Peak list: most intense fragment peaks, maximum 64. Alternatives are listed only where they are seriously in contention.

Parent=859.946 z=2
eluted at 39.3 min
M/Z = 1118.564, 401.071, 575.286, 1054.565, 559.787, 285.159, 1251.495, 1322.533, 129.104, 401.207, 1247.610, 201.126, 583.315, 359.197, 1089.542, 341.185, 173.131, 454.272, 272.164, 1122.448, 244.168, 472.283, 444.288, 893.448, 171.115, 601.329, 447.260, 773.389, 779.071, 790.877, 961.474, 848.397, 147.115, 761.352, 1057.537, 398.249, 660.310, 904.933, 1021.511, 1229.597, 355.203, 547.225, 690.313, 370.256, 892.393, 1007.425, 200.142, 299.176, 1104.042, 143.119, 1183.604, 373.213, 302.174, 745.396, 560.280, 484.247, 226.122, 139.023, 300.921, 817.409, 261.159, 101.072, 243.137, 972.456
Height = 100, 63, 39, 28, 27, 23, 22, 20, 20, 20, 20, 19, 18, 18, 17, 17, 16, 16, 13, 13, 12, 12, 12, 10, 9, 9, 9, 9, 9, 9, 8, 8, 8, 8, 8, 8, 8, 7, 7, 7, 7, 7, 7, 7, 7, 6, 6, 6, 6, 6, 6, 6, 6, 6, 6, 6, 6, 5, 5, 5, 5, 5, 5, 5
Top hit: TVTGIEPGAGEM(ox)ITAQK, probability 99%
Monoisotopic mass: 1717.8557 Da
Intensity explained: 50%
Bonds covered: 9 of 16
Neutral mass: 1717.877 Da
Order not fixed by the main ion series: T1-V2, G8-A9, G10-I13, T14-Q16
Interpreted peaks: 147.115 y1; 447.260 y4; 893.448 y8; 1021.511 y10; 1118.564 y11; 559.787 y11++; 1247.610 y12; 201.126 b2; 302.174 b3; 359.197 b4; 472.283 b5; 601.329 b6; 129.104 y1-H2O; 1054.565 y11-CH4SO; 1183.604 y12-CH4SO; 1229.597 y12-H2O; 341.185 b4-H2O; 454.272 b5-H2O; 583.315 b6-H2O; 173.131 a2; 444.288 a5; 226.122 internal PGA; 272.164 internal TGI; 401.207 internal TGIE; 101.072 Imm-Q

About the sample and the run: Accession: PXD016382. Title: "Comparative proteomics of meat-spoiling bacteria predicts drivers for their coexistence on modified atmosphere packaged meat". Cleaved with trypsin. Fragmentation was carried out by HCD, with Q Exactive HF-X as the instrument.